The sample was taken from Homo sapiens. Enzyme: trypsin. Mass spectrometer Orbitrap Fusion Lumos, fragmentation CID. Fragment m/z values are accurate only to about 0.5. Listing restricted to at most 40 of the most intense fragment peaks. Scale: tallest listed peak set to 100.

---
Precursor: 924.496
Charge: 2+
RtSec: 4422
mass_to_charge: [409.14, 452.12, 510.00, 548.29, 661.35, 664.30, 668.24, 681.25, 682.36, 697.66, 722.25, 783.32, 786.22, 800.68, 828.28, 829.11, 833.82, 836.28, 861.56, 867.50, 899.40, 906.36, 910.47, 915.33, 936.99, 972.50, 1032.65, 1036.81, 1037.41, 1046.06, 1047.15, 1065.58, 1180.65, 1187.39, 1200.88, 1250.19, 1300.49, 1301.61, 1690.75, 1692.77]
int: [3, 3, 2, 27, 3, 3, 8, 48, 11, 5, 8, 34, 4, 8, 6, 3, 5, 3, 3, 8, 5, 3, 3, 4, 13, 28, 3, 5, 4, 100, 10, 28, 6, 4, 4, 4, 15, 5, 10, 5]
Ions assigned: 548.29 is y2 | 661.35 is y3 | 1065.58 is y6 | 1180.65 is y7 | 452.12 is b1 | 668.24 is b3 | 783.32 is b4 | 1187.39 is b7 | 1300.49 is b8 | 915.33 is parent-H2O(2+) | 1301.61 is b8 13C
Peptide call: [TMTpro]-FTDDPC[Carbamidomethyl]FLPK[TMTpro] (prob. 0.99)
Modifications: a TMTpro tag on the N-terminus, carbamidomethylation on C6 and a TMTpro tag on K10
Monoisotopic mass: 1846.9785 Da
Backbone bonds with an ion: 5 of 9
Protein's organism: Homo sapiens